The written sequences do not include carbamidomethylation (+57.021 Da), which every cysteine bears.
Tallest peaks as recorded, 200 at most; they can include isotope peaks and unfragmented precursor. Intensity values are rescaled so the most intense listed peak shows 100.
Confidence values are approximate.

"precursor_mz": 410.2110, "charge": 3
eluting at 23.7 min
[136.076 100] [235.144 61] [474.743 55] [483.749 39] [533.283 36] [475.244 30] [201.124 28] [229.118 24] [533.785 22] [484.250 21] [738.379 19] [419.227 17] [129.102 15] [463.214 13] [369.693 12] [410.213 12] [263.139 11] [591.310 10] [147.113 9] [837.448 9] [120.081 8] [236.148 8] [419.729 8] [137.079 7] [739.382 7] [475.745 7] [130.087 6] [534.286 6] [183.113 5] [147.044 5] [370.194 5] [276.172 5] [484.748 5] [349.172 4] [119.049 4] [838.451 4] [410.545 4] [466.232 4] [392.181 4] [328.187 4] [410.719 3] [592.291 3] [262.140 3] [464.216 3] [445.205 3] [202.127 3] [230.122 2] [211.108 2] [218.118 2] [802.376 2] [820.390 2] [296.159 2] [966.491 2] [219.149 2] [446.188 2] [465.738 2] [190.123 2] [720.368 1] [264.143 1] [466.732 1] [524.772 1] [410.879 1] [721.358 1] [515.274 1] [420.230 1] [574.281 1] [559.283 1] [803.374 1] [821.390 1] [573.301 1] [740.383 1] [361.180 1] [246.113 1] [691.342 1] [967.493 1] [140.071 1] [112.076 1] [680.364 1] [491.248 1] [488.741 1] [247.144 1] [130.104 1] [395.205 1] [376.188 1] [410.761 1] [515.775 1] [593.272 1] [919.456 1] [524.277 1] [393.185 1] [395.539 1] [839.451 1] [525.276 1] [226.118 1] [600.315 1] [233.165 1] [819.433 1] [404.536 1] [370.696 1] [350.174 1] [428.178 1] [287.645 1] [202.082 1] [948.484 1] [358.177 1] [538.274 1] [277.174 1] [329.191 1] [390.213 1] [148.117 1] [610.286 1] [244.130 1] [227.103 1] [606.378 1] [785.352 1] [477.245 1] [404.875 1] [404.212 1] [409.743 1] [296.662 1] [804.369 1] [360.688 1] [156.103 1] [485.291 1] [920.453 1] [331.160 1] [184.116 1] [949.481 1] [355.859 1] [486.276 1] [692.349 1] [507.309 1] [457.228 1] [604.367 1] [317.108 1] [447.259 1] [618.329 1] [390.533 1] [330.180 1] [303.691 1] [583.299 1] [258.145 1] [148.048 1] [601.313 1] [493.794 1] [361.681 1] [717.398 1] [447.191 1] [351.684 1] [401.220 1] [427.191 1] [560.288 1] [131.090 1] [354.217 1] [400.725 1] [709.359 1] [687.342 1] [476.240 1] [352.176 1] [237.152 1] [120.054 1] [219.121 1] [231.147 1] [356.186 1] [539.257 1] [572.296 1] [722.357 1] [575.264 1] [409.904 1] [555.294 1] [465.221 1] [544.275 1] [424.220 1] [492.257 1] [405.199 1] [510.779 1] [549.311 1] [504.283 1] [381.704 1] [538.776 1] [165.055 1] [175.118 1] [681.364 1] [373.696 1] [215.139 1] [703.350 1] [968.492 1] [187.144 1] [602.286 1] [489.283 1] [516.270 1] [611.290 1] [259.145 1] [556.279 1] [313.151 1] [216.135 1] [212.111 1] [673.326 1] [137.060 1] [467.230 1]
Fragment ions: 147.113 (y1+ +K), 262.140 (y2+ +D), 349.172 (y3+ +S), 463.214 (y4+ +N), 591.310 (y5+ +K), 296.159 (y5++), 738.379 (y6+ +F), 369.693 (y6++), 837.448 (y7+ +V), 419.227 (y7++), 966.491 (y8+ +E), 483.749 (y8++), 533.283 (y9++ +V), 355.859 (y9+++), 263.139 (b2+ +YV), 392.181 (b3+ +E), 491.248 (b4+ +V), 129.102 (y1-H2O+), 130.087 (y1-NH3+), 244.130 (y2-H2O+), 331.160 (y3-H2O+), 445.205 (y4-H2O+), 446.188 (y4-NH3+), 573.301 (y5-H2O+), 574.281 (y5-NH3+), 287.645 (y5-NH3++), 720.368 (y6-H2O+), 721.358 (y6-NH3+), 360.688 (y6-H2O++), 361.180 (y6-NH3++), 819.433 (y7-H2O+), 948.484 (y8-H2O+), 474.743 (y8-H2O++), 524.277 (y9-H2O++), 524.772 (y9-NH3++), 235.144 (a2+), 404.212 (precursor-H2O+++), 404.536 (precursor-NH3+++), 410.213 (precursor+++), 201.124 (int(VE-CO)), 202.082 (int(NS)), 211.108 (int(VE-H2O)), 219.149 (int(VF-CO)), 229.118 (int(VE)), 247.144 (int(VF)), 276.172 (int(FK)), 317.108 (int(NSD)), 328.187 (int(VEV)), 330.180 (int(KNS)), 358.177 (int(EVF-H2O)), 376.188 (int(EVF)), 390.213 (int(FKN)), 477.245 (int(FKNS)), 489.283 (int(VFKN)), 504.283 (int(EVFK)), 120.081 (Imm-F), 136.076 (Imm-Y), 130.104 (y1-H2O+ M+1), 131.090 (y1-NH3+ M+1), 137.079 (Imm-Y M+1), 148.117 (y1+ M+1), 202.127 (int(VE-CO) M+1), 212.111 (int(VE-H2O) M+1), 230.122 (int(VE) M+1), 236.148 (a2+ M+1), 237.152 (a2+ M+2), 264.143 (b2+ M+1), 277.174 (int(FK) M+1), 296.662 (y5++ M+1), 329.191 (int(VEV) M+1), 350.174 (y3+ M+1), 361.681 (y6-NH3++ M+1), 370.194 (y6++ M+1), 370.696 (y6++ M+2), 393.185 (b3+ M+1), 410.545 (precursor+++ M+1), 410.879 (precursor+++ M+2), 419.729 (y7++ M+1), 420.230 (y7++ M+2), 447.191 (y4-NH3+ M+1), 464.216 (y4+ M+1), 465.221 (y4+ M+2), 475.244 (y8-H2O++ M+1), 475.745 (y8-H2O++ M+2), 484.250 (y8++ M+1), 484.748 (y8++ M+2), 525.276 (y9-NH3++ M+1), 533.785 (y9++ M+1), 534.286 (y9++ M+2), 722.357 (y6-NH3+ M+1), 739.382 (y6+ M+1), 740.383 (y6+ M+2), 838.451 (y7+ M+1), 839.451 (y7+ M+2), 949.481 (y8-H2O+ M+1), 967.493 (y8+ M+1), 968.492 (y8+ M+2)
Best match: YVEVFKNSDK
Match probability: 99%
PTMs: none
Elemental formula: C56H85N13O18
Calculated monoisotopic mass: 1227.6136 Da
Precursor error: -1.9 ppm
Bonds covered: 9 of 9
Measured neutral mass: 1227.611 Da

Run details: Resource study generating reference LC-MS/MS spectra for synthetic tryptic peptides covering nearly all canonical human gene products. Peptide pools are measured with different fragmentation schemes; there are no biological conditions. The sample: run type: standard. Fragmentation by HCD. The sample consists of synthetic peptides.